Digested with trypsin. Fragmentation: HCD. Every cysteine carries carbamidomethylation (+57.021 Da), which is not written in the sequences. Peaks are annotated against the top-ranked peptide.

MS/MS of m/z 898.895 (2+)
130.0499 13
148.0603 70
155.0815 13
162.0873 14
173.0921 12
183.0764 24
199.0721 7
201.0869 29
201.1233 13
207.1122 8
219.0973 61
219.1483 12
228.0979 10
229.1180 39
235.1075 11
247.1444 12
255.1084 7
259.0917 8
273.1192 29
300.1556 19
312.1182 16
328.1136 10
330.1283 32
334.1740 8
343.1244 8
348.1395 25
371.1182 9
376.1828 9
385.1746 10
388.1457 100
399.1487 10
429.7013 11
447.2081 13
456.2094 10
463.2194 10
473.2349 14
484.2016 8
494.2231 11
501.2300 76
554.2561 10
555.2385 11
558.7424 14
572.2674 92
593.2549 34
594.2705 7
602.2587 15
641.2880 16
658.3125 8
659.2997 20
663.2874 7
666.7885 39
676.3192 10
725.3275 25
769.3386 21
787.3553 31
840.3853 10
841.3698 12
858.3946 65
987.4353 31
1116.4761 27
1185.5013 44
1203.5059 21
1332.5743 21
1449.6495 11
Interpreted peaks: -
Peptide: not identified